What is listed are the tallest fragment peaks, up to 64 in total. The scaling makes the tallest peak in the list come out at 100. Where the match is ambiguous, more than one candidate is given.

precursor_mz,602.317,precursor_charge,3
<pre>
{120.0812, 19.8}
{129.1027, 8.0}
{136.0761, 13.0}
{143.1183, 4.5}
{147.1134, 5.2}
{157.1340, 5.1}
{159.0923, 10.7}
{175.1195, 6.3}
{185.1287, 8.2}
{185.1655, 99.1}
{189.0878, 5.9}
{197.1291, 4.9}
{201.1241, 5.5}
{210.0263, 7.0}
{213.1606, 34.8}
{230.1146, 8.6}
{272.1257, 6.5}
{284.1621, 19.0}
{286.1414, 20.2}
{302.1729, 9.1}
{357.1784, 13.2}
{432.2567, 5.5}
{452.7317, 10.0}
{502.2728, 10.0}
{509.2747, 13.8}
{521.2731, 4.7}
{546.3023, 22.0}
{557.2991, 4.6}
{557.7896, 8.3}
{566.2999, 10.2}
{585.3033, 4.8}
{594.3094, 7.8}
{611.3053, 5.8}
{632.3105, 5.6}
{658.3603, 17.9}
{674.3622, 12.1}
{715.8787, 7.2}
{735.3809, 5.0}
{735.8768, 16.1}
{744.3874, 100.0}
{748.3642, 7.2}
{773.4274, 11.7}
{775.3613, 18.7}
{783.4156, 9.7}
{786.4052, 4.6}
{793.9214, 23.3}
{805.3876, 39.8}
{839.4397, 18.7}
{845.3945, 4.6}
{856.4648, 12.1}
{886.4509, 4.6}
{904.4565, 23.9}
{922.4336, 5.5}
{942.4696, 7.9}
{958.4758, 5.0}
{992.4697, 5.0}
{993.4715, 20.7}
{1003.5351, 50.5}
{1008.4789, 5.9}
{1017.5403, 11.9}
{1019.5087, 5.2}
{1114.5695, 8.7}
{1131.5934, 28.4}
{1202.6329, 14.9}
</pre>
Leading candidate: no reliable match
Measured neutral mass: 1803.929 Da

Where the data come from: Derived from Homo sapiens. Sample conditions: strain: PC-3; material: cells; extract: streptavidin pull-down of APEX-biotinylated proteins; silac mix: light empty-vector APEX control and heavy APEX-G3BP1. Proteins were subjected to digestion with trypsin. Note that the data were acquired on Orbitrap Fusion Lumos with HCD fragmentation.